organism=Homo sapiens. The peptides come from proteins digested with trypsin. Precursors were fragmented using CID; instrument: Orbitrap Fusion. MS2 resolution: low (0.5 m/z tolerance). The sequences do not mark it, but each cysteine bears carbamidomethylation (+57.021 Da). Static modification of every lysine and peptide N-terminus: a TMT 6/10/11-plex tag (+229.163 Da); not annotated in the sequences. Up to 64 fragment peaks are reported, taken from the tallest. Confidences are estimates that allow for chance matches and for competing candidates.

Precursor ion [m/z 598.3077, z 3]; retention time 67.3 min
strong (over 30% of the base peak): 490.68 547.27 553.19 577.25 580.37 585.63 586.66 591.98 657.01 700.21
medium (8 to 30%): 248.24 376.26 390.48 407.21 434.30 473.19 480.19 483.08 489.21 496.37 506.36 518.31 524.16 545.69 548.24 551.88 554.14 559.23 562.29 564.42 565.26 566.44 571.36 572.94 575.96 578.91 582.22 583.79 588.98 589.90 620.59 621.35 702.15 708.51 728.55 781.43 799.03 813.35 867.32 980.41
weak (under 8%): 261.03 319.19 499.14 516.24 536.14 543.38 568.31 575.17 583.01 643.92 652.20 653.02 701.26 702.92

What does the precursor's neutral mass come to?
1791.901 Da, found by subtracting 1.00728 from the m/z and multiplying the difference by 3.

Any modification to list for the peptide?
None.

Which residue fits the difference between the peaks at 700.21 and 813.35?
A gap of 113.14 fits leucine or isoleucine (L/I), residue mass 113.08.

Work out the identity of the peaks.
y4+ = 553.19 | y5+ = 700.21 | y6+ = 813.35 | y6++ = 407.21 | y8++ = 545.69 | b6+ = 867.32 | b6++ = 434.30 | b7+ = 980.41 | b7++ = 490.68 | b8++ = 547.27 | b10++ = 702.15 | y4+ isotope = 554.14 | y5+ isotope = 701.26

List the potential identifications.
  NSESGYILFYQSR	near certain, 99%